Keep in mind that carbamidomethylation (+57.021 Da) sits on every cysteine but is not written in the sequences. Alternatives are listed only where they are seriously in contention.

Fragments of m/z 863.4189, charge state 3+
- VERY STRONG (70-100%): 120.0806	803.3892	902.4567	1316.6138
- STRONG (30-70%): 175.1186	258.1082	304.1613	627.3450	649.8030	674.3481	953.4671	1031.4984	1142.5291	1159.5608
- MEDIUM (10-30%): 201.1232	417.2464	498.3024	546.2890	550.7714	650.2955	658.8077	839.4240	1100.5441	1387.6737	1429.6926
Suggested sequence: LRVEEPDNFTDIQEVEQEIER (99%)
Formula: C110H174N30O42 | Calculated mass: 2587.2402 Da | Bonds covered: 16 of 20 | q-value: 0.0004 | Measured neutral mass: 2587.235 Da
Fragment annotation:
175.12  y1
304.16  y2
417.25  y3
546.29  y4
674.35  y5
803.39  y6
902.46  y7
1031.50  y8
1159.56  y9
1387.67  y11
498.30  b4
627.35  b5
839.42  b7
953.47  b8
1100.54  b9
550.77  b9^2
1316.61  b11
658.81  b11^2
1429.69  b12
1142.53  y9-NH3
649.80  b11-H2O^2
650.30  b11-NH3^2
258.11  int. QE
120.08  imm F

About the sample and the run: Conditions of this sample: material: biological traces on historical clothing; extract: SDS-PAGE single band, trypsin digest. Protein digestion was performed with trypsin. Spectrometer: Orbitrap Astral.